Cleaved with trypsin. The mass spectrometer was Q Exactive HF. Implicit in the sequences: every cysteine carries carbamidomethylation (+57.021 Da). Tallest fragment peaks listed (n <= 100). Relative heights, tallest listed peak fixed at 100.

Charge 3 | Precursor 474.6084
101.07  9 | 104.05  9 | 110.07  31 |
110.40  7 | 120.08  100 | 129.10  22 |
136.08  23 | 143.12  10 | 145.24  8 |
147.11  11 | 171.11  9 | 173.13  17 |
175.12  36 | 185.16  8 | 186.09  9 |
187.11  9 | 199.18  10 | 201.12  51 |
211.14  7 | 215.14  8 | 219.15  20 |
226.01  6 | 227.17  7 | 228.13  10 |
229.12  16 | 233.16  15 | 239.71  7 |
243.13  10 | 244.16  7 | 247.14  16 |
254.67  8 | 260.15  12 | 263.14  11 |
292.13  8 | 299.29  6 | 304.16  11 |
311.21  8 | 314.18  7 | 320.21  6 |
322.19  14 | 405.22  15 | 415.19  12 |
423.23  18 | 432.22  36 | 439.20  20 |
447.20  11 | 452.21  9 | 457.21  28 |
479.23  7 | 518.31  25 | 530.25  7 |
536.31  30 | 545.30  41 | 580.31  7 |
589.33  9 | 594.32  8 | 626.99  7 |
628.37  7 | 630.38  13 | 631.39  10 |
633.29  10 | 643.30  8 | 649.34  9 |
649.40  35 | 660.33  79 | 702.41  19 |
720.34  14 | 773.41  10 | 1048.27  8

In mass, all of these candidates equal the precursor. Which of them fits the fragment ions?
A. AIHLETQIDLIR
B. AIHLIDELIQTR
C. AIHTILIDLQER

Answer: C

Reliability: 0.99
Interpreted peaks: [(101.07, "immonium Q"), (110.07, "immonium H"), (175.12, "y1"), (304.16, "y2"), (322.19, "b3"), (405.22, "b4-H2O"), (415.19, "y3-NH3"), (423.23, "b4"), (432.22, "y3"), (518.31, "b5-H2O"), (536.31, "b5"), (545.30, "y4"), (631.39, "b6-H2O"), (643.30, "y5-NH3"), (649.40, "b6"), (660.33, "y5"), (773.41, "y6")]